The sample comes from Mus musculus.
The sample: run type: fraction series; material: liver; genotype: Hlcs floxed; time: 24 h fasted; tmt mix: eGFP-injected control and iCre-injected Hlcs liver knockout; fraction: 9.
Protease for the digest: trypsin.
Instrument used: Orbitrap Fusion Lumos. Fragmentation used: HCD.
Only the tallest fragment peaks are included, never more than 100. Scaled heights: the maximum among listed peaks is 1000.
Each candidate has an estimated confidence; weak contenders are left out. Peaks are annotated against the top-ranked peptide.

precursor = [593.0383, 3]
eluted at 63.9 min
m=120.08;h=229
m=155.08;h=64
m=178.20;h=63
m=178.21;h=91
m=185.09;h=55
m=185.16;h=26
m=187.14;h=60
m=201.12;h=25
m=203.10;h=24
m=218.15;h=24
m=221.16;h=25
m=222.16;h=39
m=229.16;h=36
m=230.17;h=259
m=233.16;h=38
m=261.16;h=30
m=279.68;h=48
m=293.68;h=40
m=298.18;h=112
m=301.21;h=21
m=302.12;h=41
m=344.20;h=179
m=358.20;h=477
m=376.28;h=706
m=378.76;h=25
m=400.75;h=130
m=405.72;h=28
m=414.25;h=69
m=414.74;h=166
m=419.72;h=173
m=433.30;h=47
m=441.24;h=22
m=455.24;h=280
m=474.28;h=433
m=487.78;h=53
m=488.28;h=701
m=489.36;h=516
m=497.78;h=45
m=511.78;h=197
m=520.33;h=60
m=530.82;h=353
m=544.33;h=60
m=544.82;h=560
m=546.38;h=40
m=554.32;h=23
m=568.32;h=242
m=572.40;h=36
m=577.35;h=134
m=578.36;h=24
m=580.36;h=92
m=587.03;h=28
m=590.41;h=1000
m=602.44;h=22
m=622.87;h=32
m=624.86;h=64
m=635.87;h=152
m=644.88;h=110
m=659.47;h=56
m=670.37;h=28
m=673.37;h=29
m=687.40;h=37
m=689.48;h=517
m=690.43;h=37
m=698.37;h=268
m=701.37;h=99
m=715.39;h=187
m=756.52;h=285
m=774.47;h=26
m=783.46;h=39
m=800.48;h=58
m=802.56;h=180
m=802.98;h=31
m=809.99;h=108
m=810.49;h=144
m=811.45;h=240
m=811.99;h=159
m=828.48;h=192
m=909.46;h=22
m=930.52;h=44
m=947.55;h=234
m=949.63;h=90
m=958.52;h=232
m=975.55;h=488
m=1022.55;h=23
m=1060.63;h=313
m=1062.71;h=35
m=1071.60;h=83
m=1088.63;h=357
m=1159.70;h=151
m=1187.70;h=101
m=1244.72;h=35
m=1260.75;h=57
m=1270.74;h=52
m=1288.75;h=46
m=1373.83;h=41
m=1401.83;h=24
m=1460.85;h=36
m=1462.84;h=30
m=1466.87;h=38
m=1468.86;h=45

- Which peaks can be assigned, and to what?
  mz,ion
376.28,y1+ +K(tmt)
489.36,y2+ +L
590.41,y3+ +T
689.48,y4+ +V
802.56,y5+ +L
949.63,y6+ +F
1062.71,y7+ +I
301.21,b1+ +(tmt)-A
229.16,b2++ +R
293.68,b3++ +E
715.39,b4+ +E
358.20,b4++
828.48,b5+ +I
414.74,b5++
975.55,b6+ +F
488.28,b6++
1088.63,b7+ +L
544.82,b7++
1187.70,b8+ +V
1288.75,b9+ +T
644.88,b9++
1401.83,b10+ +L
572.40,y3-H2O+
698.37,b4-NH3+
811.45,b5-NH3+
958.52,b6-NH3+
1071.60,b7-NH3+
1270.74,b9-H2O+
635.87,b9-H2O++
687.40,a4+
800.48,a5+
947.55,a6+
1060.63,a7+
1159.70,a8+
1260.75,a9+
1373.83,a10+
587.03,prec-H2O+++
201.12,int(VT)
233.16,int(IF-CO)
261.16,int(IF)
120.08,Imm-F
230.17,cleaved tag

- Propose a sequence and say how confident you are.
  (tmt)-AREEIFLVTLK(tmt)
ID confidence: firm

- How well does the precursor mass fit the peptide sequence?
  Taking 593.0378 as the calculated m/z, the error equals +0.9 ppm.